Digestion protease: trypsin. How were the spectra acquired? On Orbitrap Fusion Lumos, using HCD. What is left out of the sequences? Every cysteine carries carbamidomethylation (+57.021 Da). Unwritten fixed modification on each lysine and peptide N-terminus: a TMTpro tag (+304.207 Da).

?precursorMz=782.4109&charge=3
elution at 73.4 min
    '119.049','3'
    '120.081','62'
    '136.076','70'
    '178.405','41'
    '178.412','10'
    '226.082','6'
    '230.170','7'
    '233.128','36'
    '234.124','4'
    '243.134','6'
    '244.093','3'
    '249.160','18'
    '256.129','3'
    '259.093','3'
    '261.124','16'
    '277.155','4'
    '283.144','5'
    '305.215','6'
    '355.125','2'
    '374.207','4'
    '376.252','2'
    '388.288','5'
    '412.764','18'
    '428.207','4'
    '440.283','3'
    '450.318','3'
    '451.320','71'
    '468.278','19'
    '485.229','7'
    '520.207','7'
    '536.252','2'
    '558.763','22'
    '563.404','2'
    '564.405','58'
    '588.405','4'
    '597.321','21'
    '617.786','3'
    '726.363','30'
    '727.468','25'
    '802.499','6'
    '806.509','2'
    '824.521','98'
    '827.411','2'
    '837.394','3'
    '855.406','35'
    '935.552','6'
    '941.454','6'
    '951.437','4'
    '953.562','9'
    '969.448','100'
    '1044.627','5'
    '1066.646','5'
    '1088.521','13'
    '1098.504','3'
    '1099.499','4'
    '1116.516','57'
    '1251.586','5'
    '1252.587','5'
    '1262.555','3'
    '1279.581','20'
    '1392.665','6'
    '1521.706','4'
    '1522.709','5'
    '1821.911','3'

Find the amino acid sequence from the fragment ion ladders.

For precursor m/z 782.4109 and charge 3+: neutral mass 2344.211 Da.

y ladder, read from the C-terminal end, beginning with water plus a proton (19.018):
y1 451.320: +432.302 = K(+304.21)
y2 564.405: +113.085 = L/I
y3 727.468: +163.063 = Y
y4 824.521: +97.053 = P
y5 953.562: +129.041 = E
y6 1066.646: +113.084 = L/I
Intact peptide (MH+) less the final y ion: 1278.57 = a stretch of undetermined residues

b-ion ladder, read starting at the N-terminus, from a single proton (1.007):
b1 468.278: +467.271 = Y with the terminal +304.21
b2 597.321: +129.043 = E
b3 726.363: +129.042 = E
b4 855.406: +129.043 = E
b5 969.448: +114.042 = N
b6 1116.516: +147.068 = F
b7 1279.581: +163.065 = Y
b8 1392.665: +113.084 = L/I
b9 1521.706: +129.041 = E

Sequence matched: YEEENFYLEPYLK (theoretical mass 2344.212 Da). The steps do not tell L from I, so the letters chosen there are not shown by the ladders.

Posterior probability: 99%
Fragment assignments: y1 = 451.32, y2 = 564.41, y3 = 727.47, y4 = 824.52, y4(2+) = 412.76, y5 = 953.56, y6 = 1066.65, b1 = 468.28, b2 = 597.32, b3 = 726.36, b4 = 855.41, b5 = 969.45, b6 = 1116.52, b7 = 1279.58, b8 = 1392.67, b9 = 1521.71, y4-H2O = 806.51, y5-H2O = 935.55, b4-H2O = 837.39, b5-H2O = 951.44, b6-H2O = 1098.50, b6-NH3 = 1099.50, b7-NH3 = 1262.56, a1 = 440.28, a4 = 827.41, a5 = 941.45, a6 = 1088.52, a7 = 1251.59, internal EN-H2O = 226.08, internal PY-CO = 233.13, internal LE = 243.13, internal EN = 244.09, internal YL-CO = 249.16, internal EE = 259.09, internal PY = 261.12, internal YL = 277.16, internal PYL = 374.21, internal EENF = 520.21, immonium F = 120.08, immonium Y = 136.08, whole tag = 305.22, a7+i = 1252.59, b9+i = 1522.71